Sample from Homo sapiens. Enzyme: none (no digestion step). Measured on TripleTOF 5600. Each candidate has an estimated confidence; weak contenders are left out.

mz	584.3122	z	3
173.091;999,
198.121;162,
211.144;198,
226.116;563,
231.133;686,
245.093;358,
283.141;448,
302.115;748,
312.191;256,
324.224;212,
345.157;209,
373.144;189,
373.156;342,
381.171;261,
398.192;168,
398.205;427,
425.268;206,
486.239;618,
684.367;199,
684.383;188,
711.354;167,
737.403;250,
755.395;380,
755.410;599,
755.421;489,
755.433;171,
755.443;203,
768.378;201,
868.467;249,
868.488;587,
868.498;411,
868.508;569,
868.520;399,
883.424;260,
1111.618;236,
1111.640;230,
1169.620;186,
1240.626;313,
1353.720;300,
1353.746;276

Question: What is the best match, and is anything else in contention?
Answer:
1. TPLLMQALPM[Oxidation]GALPQGP (prob. 99%)

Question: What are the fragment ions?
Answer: {"173.09": "y2", "283.14": "y3-H2O", "302.12": "int PM[Oxidation]G", "312.19": "b3", "324.22": "int PLL", "373.16": "int PM[Oxidation]GA", "381.17": "y4-NH3", "398.21": "y4", "425.27": "b4", "486.24": "int PM[Oxidation]GAL", "684.37": "b6", "737.40": "b7-H2O", "755.41": "b7", "868.50": "b8", "883.42": "y9", "1169.62": "b11", "1240.63": "b12", "1353.72": "b13"}

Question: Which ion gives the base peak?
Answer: The m/z 173.091 peak is y2, meaning the last 2 residues (GP), charge 1+.